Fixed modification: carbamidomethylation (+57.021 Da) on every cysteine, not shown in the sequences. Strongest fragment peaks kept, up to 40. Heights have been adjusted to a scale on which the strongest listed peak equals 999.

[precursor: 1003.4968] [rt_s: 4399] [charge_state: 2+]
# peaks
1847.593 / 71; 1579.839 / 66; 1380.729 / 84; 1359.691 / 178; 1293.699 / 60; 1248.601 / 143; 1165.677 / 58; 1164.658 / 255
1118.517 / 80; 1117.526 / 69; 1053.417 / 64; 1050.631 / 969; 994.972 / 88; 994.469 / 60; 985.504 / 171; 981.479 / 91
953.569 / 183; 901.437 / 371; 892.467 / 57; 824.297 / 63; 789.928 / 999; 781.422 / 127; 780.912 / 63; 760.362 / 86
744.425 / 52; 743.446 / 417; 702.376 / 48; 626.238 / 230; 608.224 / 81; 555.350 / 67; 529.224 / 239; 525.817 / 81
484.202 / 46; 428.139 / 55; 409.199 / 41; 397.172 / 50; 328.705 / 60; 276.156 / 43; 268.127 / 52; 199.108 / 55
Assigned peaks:
276.16: y2
743.45: y6
953.57: y8
1050.63: y9
525.82: y9^2+
1164.66: y10
1293.70: y11
1380.73: y12
789.93: y14^2+
428.14: b4
626.24: b6
1053.42: b10
780.91: y14-H2O^2+
781.42: y14-NH3^2+
608.22: b6-H2O
824.30: b8-H2O
994.97: precursor-NH3^2+
199.11: PT internal
529.22: PTSEN internal
Peptide: (pyro)-QNSDPTSENPPLPTRIEK
How sure: good
Runners-up: none close
Precursor mass error: +1.9 ppm; Share of listed intensity explained: 68%; From protein: TRAF2 and NCK-interacting protein kinase (TNIK, Q9UKE5); Position in protein: 638-655; Species: Homo sapiens

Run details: Source organism: Homo sapiens. Recorded for this sample: run type: fraction series; material: cell lysate tryptic digest; method: 2D SCX-RP UHPLC-MS/MS, long gradients; fraction: SCX 20 mM salt step. The protein sample was treated with trypsin for digestion. Fragmentation by HCD.